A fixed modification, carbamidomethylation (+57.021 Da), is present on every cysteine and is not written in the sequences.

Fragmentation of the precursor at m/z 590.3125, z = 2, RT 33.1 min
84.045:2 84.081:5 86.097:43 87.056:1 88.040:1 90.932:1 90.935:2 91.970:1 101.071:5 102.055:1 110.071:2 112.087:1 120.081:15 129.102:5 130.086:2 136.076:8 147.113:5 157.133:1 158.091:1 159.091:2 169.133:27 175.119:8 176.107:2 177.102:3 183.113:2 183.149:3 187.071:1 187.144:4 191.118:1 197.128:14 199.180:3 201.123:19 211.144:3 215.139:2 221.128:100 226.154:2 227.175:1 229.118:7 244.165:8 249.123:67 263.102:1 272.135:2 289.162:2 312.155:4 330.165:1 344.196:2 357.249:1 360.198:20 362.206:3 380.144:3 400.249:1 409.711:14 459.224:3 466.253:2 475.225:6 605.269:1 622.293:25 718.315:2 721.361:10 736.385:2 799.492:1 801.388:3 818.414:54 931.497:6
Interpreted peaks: 175.119: y1 +R, 289.162: y2 +N, 360.198: y3 +A, 475.225: y4 +D, 622.293: y5 +F, 721.361: y6 +V, 818.414: y7 +P, 409.711: y7++, 931.497: y8 +L, 466.253: y8++, 249.123: b2 +TF, 362.206: b3 +L, 158.091: y1-NH3, 272.135: y2-NH3, 605.269: y5-NH3, 801.388: y7-NH3, 344.196: b3-H2O, 221.128: a2, 169.133: PV-CO internal, 183.149: LP-CO internal, 187.071: DA internal, 197.128: PV internal, 211.144: LP internal, 263.102: FD internal, 459.224: PVFD internal, 86.097: imm. L/I, 87.056: imm. N, 88.040: imm. D, 112.087: imm. R-NH3, 120.081: imm. F
Candidate sequences:
  TFLPVFDANR | 99%
Molecular formula: C55H82N14O15 | Calculated monoisotopic mass: 1178.6084 Da | Bond coverage: 8 of 9

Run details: Peptides were produced with trypsin as the protease. MS2 spectra: HCD, acquired on Q Exactive.